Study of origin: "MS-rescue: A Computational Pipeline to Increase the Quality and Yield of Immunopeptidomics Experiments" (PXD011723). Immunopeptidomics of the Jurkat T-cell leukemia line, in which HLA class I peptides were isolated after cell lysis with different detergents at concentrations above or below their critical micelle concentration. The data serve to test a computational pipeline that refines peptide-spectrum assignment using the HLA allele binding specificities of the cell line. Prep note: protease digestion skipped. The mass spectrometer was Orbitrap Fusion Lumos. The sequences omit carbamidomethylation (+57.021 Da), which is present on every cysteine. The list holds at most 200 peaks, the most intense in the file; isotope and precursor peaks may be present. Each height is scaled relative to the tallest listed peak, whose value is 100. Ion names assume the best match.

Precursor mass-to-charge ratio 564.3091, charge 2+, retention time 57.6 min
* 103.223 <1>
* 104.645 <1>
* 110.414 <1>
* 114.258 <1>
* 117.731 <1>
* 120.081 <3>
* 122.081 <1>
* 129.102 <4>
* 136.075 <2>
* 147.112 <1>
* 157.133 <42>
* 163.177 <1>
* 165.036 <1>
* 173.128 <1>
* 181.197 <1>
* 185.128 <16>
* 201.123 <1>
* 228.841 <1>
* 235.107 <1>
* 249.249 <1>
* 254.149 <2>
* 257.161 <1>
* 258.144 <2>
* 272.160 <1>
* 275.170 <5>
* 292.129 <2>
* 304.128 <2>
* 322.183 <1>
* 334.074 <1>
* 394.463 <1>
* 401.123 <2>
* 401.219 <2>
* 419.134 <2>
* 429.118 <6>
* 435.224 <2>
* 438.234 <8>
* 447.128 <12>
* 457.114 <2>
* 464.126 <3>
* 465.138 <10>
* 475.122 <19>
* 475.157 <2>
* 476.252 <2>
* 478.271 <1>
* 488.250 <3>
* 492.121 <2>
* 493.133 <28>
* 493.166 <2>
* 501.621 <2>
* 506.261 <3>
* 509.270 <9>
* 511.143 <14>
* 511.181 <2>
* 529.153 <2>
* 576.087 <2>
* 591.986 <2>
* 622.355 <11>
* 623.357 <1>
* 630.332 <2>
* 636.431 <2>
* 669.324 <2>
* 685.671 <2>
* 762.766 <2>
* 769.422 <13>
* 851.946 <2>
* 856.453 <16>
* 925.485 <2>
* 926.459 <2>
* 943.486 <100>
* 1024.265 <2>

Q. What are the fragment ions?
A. 147.112 y1, 275.170 y2, 438.234 y3, 509.270 y4, 622.355 y5, 769.422 y6, 856.453 y7, 943.486 y8, 185.128 b2, 272.160 b3, 506.261 b5, 129.102 y1-18, 257.161 y2-18, 258.144 y2-17, 926.459 y8-17, 254.149 b3-18, 488.250 b5-18, 157.133 a2, 173.128 int IS-28, 201.123 int IS, 235.107 int SF, 292.129 int YQ, 435.224 int ISSF, 476.252 int IAYQ, 120.081 immonium F, 136.075 immonium Y, 623.357 y5 M+1

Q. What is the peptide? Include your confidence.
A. AISSFIAYQK (firm)

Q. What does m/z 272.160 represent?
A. That's b3 at m/z 272.160, in other words the first 3 residues (AIS), charge 1+.